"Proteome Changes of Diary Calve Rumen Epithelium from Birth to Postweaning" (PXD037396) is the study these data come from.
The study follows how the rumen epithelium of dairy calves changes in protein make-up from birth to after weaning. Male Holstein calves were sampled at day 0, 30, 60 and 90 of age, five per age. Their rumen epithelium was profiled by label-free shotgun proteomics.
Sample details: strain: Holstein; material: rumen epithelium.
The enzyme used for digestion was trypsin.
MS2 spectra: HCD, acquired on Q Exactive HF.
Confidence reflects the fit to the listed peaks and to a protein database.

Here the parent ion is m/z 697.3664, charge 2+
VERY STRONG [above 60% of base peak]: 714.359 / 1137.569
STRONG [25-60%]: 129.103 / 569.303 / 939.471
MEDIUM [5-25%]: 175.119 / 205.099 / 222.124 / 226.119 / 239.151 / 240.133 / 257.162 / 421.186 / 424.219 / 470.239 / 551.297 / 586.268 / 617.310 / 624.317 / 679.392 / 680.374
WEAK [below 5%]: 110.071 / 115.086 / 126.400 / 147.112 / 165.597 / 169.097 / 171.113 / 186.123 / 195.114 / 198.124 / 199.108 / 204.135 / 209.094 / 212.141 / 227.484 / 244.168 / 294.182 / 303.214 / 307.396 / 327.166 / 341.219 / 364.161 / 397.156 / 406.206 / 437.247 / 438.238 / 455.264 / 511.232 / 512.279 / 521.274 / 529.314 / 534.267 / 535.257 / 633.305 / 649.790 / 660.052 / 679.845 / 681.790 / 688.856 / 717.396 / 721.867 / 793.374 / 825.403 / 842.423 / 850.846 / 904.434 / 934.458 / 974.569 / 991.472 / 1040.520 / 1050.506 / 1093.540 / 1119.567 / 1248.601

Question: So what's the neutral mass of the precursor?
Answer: That works out to 1392.718 Da: (m/z − 1.00728) × 2.

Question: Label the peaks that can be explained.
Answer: 714.359: y7, 1137.569: y11, 939.471: y9, 129.103: y1-H2O, 239.151: b2-H2O, 240.133: b2-NH3, 680.374: b6, 470.239: y9^2, 226.119: int(QP), 257.162: b2, 624.317: b12^2, 421.186: y4, 424.219: int(QPTP), 617.310: y6, 171.113: int(PT-CO), 1040.520: y10, 204.135: y2, 199.108: int(PT), 1248.601: y12-NH3, 455.264: b4, 521.274: int(PTPQP), 147.112: y1, 1119.567: y11-H2O, 294.182: int(PPV), 438.238: b4-NH3, 437.247: b4-H2O, 327.166: int(QPT), 364.161: y3, 198.124: int(QP-CO), 825.403: y8-NH3, 195.114: int(PP), 842.423: y8, 688.856: precursor-NH3^2, 511.232: int(PPVGC(cam)), 186.123: y2-H2O

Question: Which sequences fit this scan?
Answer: KQPTPQPPVGC(cam)GK (99%)

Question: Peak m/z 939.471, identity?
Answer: The identity of the m/z 939.471 peak is y9: the last 9 residues (PQPPVGCGK), charge 1+.

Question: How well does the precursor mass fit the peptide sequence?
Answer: The calculated m/z comes out at 697.3665, for an error of -0.1 ppm.